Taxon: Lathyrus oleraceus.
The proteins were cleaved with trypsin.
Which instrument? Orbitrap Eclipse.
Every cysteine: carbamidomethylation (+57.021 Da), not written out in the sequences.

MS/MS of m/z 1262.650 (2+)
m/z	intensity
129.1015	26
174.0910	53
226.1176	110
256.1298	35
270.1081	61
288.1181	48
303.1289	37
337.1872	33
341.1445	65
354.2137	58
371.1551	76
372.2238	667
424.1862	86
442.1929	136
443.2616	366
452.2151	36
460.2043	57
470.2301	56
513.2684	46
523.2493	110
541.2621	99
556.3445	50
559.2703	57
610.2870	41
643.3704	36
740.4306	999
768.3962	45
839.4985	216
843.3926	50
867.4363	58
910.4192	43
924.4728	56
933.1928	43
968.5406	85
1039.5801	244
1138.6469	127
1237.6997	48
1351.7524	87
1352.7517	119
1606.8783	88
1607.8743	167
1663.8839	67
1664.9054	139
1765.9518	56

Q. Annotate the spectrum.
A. [(740.43, "y_7"), (372.22, "y_3"), (443.26, "y_4"), (1039.58, "y_10"), (839.50, "y_8"), (1607.87, "y_16 iso1"), (442.19, "b_5-H2O"), (1138.65, "y_11"), (1352.75, "y_13 iso1"), (226.12, "int(PQ)"), (541.26, "b_6-H2O"), (1606.88, "y_16"), (1351.75, "y_13"), (968.54, "y_9"), (1663.88, "y_17"), (341.14, "b_4-H2O"), (270.11, "b_3-H2O"), (354.21, "y_3-H2O"), (559.27, "b_6"), (460.20, "b_5"), (556.34, "y_5"), (843.39, "b_9-H2O"), (288.12, "b_3"), (1237.70, "y_12"), (303.13, "int(SNT)"), (643.37, "y_6"), (256.13, "int(TGP)"), (129.10, "y_1-H2O")]

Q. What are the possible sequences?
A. ADTATVSNTGPSANVVAEVPSIAPQK
Reliability: very strong

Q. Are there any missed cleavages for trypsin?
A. No site was missed.

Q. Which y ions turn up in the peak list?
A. y3, y4, y5, y6, y7, y8, y9, y10, y11, y12, y13, y16 and y17.